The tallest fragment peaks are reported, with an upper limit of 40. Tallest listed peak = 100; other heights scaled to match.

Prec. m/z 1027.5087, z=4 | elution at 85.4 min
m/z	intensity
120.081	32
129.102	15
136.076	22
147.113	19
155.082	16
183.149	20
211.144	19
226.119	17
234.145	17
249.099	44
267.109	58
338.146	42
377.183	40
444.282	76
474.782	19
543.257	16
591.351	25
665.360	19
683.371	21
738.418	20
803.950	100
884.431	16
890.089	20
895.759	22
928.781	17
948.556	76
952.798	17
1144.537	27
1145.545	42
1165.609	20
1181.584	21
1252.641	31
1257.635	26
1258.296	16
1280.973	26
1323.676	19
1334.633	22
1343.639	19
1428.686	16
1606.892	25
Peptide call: EHAIDAFRPDLSSASFQRPQSETNVASGC[Carbamidomethyl]PLFFPLSK, 0.90
Mods: carbamidomethylation on C29 | Calculated monoisotopic mass: 4105.9956 Da | Precursor mass error: +2.5 ppm | Matched intensity: 56% | Bonds covered: 13 of 36 | Protein: TNF receptor-associated factor 1 (TRAF1, Q13077) | Residues: 356-392 | Observed mass: 4106.006 Da | Residues whose order the peaks leave open: E1-H2, D5-N24, G28-C29, P30-L31, P34-L35
Interpreted peaks: 120.081 imm(F), 129.102 y1-H2O, 147.113 y1, 183.149 PL-CO internal, 211.144 PL internal, 226.119 b4++, 234.145 y2, 249.099 b2-H2O, 267.109 b2, 338.146 b3, 444.282 y4, 474.782 y8++, 591.351 y5, 738.418 y6, 895.759 b24+++, 928.781 b25+++, 948.556 y8, 1165.609 y10, 1252.641 y11, 1280.973 y35+++, 1323.676 y12

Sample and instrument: Source organism: Homo sapiens. Sample conditions: material: kidney tissue; method: LC-MS/MS, Q Exactive HF. Protein cleavage by trypsin. The spectra were recorded with HCD fragmentation.